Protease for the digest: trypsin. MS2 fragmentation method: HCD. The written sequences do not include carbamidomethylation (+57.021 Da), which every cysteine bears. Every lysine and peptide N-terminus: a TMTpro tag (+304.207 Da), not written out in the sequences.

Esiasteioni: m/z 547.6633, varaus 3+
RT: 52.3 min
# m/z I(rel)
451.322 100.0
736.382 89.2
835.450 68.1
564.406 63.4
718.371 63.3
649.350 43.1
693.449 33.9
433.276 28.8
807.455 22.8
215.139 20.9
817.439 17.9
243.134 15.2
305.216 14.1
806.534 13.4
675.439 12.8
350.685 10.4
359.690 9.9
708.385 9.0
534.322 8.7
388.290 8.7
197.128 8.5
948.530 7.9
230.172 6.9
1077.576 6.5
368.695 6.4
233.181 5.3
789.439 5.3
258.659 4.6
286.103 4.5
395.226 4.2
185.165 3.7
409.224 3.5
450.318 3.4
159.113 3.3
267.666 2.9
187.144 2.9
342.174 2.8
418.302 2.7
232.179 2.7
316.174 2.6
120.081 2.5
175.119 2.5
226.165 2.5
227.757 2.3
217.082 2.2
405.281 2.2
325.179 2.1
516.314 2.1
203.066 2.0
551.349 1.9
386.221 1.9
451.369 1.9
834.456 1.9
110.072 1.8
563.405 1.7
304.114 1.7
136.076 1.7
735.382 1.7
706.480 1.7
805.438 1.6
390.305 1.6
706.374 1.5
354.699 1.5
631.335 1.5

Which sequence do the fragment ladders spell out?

Precursor record: m/z 547.6633 | charge 3+ | neutral mass 1639.968 Da.

With water plus a proton (19.018) as the starting point, the y ladder from the C-terminus reads:
y1 451.322: +432.304 = K(+304.21)
y2 564.406: +113.084 = L/I
y3 693.449: +129.043 = E
y4 806.534: +113.085 = L/I
From the final y ion to the whole peptide (MH+): 834.44 = a stretch of undetermined residues

With a proton (1.007) as the starting point, the b ladder from the N-terminus reads:
b1 433.276: +432.269 = Q with the terminal +304.21
b2 534.322: +101.046 = T
b3 649.350: +115.028 = D
b4 736.382: +87.032 = S
b5 835.450: +99.068 = V
b6 948.530: +113.080 = L/I
b7 1077.576: +129.046 = E
Final b -> MH+ less water: 545.39 = a gap that may be K(+304.21) + L/I (this step gives no order)

Matched to QTDSVLELK, 1639.964 Da calc. Caveat: nothing in these steps tells L from I.

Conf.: 0.99
Explained peaks:
451.322	y1+
736.382	b4+
835.450	b5+
564.406	y2+
718.371	b4-H2O+
649.350	b3+
693.449	y3+
433.276	b1+
807.455	a5+
215.139	int(LE-CO)
817.439	b5-H2O+
243.134	int(LE)
305.216	intact tag
806.534	y4+
675.439	y3-H2O+
708.385	a4+
534.322	b2+
948.530	b6+
1077.576	b7+
286.103	int(TDS-H2O)
226.165	y1++
217.082	int(TD)
405.281	a1+
516.314	b2-H2O+
203.066	int(DS)
304.114	int(TDS)
631.335	b3-H2O+